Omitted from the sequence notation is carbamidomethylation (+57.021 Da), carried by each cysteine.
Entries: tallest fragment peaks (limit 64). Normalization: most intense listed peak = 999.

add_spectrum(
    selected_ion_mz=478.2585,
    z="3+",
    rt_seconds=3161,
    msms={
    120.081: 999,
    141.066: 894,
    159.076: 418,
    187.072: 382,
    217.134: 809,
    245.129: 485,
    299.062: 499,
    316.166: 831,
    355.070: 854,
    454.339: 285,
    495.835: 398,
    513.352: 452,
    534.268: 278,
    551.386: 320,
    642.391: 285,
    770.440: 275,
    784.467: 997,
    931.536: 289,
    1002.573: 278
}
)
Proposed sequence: ADPFAFAAELRPK
Reliability: confident
PTMs: none; Formula: C67H101N17O18; Precursor error: +1.8 ppm; Explained intensity: 65%; Backbone bonds with an ion: 6 of 12; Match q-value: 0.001; Observed mass: 1431.754 Da
Identified fragments: 120.081 -> F immonium, 159.076 -> a2, 187.072 -> b2, 217.134 -> internal PF-CO, 245.129 -> internal PF, 316.166 -> internal PFA, 513.352 -> y4, 534.268 -> internal PFAFA, 642.391 -> y5, 784.467 -> y7, 931.536 -> y8, 1002.573 -> y9

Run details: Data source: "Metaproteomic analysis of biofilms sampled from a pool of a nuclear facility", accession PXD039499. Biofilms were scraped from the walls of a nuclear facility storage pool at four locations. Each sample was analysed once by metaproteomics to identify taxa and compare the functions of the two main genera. Sample details: organism: biofilm bacterial community (Sphingomonas, Caulobacter, Acidovorax); material: biofilm scraped from pool wall; setting: storage pool for radioactive materials in a nuclear facility. Protease: trypsin. Mass spectrometer used: Q Exactive HF.